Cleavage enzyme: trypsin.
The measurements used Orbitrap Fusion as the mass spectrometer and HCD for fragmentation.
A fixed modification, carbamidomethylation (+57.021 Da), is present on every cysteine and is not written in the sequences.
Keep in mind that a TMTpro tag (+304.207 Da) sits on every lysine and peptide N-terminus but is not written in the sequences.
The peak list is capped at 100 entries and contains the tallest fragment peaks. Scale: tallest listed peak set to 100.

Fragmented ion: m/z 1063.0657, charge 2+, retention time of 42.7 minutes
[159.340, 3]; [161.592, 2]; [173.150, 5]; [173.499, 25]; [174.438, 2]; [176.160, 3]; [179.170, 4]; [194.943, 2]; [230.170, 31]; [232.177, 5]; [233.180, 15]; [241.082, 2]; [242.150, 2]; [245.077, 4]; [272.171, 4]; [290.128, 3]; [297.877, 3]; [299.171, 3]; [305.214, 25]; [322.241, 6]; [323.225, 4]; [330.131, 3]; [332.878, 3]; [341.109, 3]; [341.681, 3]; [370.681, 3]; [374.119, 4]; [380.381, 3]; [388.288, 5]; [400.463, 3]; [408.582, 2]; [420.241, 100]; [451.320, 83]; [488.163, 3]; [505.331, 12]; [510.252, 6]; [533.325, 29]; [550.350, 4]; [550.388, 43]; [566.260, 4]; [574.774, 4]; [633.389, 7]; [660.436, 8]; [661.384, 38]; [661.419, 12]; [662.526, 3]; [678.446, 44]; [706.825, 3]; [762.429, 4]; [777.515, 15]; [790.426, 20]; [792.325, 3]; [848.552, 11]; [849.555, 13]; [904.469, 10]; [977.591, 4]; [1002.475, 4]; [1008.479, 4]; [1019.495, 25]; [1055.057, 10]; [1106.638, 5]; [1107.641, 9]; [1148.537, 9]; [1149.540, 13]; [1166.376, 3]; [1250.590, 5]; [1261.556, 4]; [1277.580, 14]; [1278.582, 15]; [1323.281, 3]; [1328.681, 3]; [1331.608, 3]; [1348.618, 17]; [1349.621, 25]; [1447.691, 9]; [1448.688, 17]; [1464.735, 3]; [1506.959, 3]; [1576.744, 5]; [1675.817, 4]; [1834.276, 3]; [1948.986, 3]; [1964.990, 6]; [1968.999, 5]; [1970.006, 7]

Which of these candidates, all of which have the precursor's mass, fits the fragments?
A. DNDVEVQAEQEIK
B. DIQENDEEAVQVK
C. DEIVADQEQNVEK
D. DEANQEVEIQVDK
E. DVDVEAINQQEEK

Candidate B. Matching the b and y ions to the spectrum gives 2 for A, 17 for B, 2 for C, 2 for D and 2 for E.

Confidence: 0.99
Labelled peaks: y1+ 451.320, y2+ 550.388, y3+ 678.446, y4+ 777.515, y5+ 848.552, y6+ 977.591, y7+ 1106.638, b1+ 420.241, b2+ 533.325, b3+ 661.384, b4+ 790.426, b5+ 904.469, b6+ 1019.495, b7+ 1148.537, b8+ 1277.580, b9+ 1348.618, b10+ 1447.691, y3-H2O+ 660.436, y3-NH3+ 661.419, b6-NH3+ 1002.475, a2+ 505.331, a3+ 633.389, a4+ 762.429, int(IQ) 242.150, int(DE) 245.077, int(AVQ) 299.171, int(EEA) 330.131, int(DEE) 374.119, int(ENDE) 488.163, cleaved tag 305.214, b8+ isotope 1278.582, b9+ isotope 1349.621